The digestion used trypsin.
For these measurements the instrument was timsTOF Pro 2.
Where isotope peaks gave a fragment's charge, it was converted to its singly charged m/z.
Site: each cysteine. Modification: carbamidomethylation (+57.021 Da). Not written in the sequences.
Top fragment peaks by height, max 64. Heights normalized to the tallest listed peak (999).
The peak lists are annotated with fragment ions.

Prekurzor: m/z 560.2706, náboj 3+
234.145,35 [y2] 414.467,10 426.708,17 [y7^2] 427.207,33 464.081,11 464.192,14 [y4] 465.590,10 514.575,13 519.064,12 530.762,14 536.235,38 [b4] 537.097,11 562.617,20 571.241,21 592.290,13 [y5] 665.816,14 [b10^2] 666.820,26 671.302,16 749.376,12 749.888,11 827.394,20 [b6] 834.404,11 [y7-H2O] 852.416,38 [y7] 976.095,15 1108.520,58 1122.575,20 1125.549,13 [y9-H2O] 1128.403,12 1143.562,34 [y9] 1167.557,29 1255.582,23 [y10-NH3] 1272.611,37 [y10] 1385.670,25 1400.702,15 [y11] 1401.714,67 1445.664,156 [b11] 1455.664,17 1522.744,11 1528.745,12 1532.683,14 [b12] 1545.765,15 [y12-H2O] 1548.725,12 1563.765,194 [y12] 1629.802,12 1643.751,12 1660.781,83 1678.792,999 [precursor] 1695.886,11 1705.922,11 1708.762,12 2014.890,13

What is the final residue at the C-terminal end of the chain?
K, lysine.

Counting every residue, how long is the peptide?
13 residues long.

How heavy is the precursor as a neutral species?
Take the m/z, subtract 1.00728, multiply what remains by 3, and you get 1677.790 Da.

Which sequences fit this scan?
DYKEYKPYKDDSK [99%]

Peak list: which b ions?
b4, b6, b10, b11 and b12.

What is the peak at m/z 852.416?
The peak at m/z 852.416 is assigned to y7, which represents the last 7 residues (PYKDDSK), charge 1+.